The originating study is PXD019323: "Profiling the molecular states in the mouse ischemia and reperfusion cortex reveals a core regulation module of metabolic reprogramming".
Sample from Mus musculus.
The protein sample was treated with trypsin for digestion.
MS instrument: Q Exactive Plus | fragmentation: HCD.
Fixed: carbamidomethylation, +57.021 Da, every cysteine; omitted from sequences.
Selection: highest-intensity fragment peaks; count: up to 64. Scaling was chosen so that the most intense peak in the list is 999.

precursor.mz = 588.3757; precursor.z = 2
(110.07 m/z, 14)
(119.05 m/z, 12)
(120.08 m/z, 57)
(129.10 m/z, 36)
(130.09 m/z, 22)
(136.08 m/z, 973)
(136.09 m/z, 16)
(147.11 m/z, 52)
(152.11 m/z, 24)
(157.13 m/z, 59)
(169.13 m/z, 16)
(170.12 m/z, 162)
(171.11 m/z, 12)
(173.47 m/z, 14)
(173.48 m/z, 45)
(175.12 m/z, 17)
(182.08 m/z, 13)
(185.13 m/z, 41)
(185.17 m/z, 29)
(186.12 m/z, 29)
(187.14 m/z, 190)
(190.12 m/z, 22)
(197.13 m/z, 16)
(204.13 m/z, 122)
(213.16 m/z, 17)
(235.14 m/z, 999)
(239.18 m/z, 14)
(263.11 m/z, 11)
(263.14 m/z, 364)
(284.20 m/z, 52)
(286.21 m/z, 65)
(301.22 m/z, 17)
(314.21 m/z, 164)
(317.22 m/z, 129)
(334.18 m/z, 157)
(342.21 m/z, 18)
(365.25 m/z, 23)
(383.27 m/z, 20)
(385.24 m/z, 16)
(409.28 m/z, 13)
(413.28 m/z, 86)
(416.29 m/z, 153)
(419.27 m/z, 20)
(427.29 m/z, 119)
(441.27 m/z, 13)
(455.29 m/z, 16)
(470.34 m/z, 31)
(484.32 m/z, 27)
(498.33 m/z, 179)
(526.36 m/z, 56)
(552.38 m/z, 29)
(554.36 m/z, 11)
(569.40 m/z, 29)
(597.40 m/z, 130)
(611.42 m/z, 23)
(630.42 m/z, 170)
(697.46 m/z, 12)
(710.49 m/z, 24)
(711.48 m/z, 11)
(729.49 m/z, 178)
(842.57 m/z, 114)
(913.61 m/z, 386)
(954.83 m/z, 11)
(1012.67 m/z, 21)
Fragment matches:
147.11	y1 +K
204.13	y2 +G
317.22	y3 +L
416.29	y4 +V
630.42	y5 +K[hydroxyisobutyryl]
729.49	y6 +V
365.25	y6^2+
842.57	y7 +L
913.61	y8 +A
1012.67	y9 +V
263.14	b2 +YV
334.18	b3 +A
129.10	y1-18
130.09	y1-17
186.12	y2-18
413.28	y7-17^2+
498.33	y9-17^2+
235.14	a2
157.13	int AL-28
171.11	int VA
185.13	int AL
185.17	int LV-28
213.16	int LV
284.20	int VAL
286.21	int VK[hydroxyisobutyryl]-28
314.21	int VK[hydroxyisobutyryl]
383.27	int VALV
427.29	int LVK[hydroxyisobutyryl]
484.32	int K[hydroxyisobutyryl]VLG
526.36	int LVK[hydroxyisobutyryl]V
136.08	imm Y
Plausible peptides:
* YVALVK[hydroxyisobutyryl]VLGK: 90%
Precursor mass error: +3.7 ppm | Share of listed intensity explained: 82% | Bonds covered: 9 of 9 | Species: Mus musculus | Observed mass: 1174.737 Da